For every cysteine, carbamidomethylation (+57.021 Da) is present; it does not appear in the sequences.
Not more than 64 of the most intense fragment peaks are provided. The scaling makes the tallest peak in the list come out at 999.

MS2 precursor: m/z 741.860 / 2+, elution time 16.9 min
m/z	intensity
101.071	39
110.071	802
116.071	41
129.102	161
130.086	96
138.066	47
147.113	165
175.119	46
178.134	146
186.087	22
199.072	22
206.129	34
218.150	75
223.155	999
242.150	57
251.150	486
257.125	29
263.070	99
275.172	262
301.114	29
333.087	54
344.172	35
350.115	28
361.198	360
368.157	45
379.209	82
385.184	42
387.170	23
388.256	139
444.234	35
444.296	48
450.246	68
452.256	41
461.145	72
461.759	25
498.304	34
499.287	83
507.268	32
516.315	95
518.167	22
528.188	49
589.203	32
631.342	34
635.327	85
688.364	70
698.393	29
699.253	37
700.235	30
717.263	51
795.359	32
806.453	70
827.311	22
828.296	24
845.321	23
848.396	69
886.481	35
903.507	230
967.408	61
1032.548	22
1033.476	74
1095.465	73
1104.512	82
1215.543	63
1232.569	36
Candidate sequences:
- HIQAGQCGN(deam)QIGAK	50%
- HLQAGQCGN(deam)QIGAK	50%
Annotation (top candidate):
101.071	imm(Q)
110.071	imm(H)
129.102	y1-18
130.086	y1-17
147.113	y1
186.087	int. GQ
218.150	y2
223.155	a2
242.150	int. IQ
251.150	b2
257.125	int. QAG
275.172	y3
301.114	int. GN(deam)Q
333.087	int. CGN(deam)
361.198	b3-18
379.209	b3
385.184	int. QAGQ
388.256	y4
450.246	b4
461.145	int. QCGN(deam)
499.287	y5-17
507.268	b5
516.315	y5
631.342	y6
635.327	b6
688.364	y7
795.359	b7
848.396	y8
967.408	b9
1033.476	y10
1095.465	b10
1104.512	y11
1215.543	y12-17
1232.569	y12

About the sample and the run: The sample under study is from Homo sapiens. Spectra were acquired by HCD fragmentation.